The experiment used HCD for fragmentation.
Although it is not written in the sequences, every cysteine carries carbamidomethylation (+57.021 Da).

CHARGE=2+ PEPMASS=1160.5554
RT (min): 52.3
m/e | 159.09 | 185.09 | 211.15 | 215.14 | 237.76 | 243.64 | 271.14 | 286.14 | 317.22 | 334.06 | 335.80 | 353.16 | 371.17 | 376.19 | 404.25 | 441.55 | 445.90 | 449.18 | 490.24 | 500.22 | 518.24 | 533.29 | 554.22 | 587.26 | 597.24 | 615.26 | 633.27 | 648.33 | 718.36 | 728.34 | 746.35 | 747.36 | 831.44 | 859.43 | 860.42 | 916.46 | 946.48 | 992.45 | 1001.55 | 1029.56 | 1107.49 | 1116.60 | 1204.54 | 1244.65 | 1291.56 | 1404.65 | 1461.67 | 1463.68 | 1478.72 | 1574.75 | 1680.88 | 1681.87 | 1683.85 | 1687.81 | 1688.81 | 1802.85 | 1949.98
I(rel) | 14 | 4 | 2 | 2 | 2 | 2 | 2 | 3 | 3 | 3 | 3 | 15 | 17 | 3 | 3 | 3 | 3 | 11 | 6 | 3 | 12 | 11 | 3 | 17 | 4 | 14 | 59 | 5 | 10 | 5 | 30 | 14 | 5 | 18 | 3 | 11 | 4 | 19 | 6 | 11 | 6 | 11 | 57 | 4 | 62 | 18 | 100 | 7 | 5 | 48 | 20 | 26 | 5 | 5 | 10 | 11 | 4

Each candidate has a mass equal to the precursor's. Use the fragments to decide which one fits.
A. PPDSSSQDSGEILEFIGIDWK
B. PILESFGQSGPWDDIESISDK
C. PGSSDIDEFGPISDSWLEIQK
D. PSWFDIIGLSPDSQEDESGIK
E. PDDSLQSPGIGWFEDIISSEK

Candidate D: PSWFDIIGLSPDSQEDESGIK. Matching the b and y ions to the spectrum gives 0 for A, 1 for B, 0 for C, 21 for D and 0 for E.

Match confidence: firm
Fragment matches: 317.22 = y3, 404.25 = y4, 533.29 = y5, 648.33 = y6, 992.45 = y9, 1107.49 = y10, 1204.54 = y11, 1291.56 = y12, 1404.65 = y13, 1461.67 = y14, 1574.75 = y15, 1687.81 = y16, 1802.85 = y17, 185.09 = b2, 371.17 = b3, 518.24 = b4, 633.27 = b5, 746.35 = b6, 859.43 = b7, 916.46 = b8, 1029.56 = b9, 353.16 = b3-18, 500.22 = b4-18, 615.26 = b5-18, 728.34 = b6-18, 490.24 = a4, 831.44 = a7, 1001.55 = a9, 376.19 = int. FDI, 449.18 = int. WFD, 159.09 = W immonium